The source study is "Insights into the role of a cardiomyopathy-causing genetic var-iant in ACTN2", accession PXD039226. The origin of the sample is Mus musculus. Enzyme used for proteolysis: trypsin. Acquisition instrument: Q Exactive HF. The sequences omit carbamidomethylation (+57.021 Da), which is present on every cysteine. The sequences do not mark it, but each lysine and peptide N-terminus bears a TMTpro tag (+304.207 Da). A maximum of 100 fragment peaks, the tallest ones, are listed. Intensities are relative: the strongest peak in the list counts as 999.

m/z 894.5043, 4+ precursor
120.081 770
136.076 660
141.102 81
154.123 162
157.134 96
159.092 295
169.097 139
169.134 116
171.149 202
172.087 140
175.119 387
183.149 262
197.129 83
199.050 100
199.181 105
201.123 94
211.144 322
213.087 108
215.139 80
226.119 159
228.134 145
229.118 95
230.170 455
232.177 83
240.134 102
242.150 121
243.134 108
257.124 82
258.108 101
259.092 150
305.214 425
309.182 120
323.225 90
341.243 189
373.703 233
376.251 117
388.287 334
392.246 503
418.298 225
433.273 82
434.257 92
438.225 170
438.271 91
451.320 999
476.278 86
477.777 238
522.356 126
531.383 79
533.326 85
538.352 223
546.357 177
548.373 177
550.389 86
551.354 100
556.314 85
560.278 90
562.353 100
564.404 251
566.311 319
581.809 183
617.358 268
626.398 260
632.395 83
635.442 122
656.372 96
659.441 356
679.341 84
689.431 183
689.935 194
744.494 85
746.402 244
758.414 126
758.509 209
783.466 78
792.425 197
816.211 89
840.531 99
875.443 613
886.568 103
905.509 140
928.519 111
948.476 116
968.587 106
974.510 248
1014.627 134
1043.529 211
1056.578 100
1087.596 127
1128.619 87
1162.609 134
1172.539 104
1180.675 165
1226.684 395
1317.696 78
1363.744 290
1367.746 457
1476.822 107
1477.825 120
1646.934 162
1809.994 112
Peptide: SPQEEVLQPLINLYGLLHGLQAVVVQQER
Estimated confidence: 99%
Molecular formula: C155[13C]7H265N41[15N]2O47
Peak assignments:
- 136.076: Y immonium
- 175.119: y1
- 305.214: intact tag
- 392.246: b1
- 438.271: internal-VLQP
- 551.354: internal-PLINL
- 560.278: y4
- 617.358: b3
- 746.402: b4
- 758.414: y6
- 875.443: b5
- 905.509: y16^2
- 928.519: y8
- 974.510: b6
- 1056.578: y9
- 1087.596: b7
- 1180.675: y21^2
- 1226.684: y11
- 1363.744: y12
- 1476.822: y13
- 1477.825: y13 M+1
- 1646.934: y15
- 1809.994: y16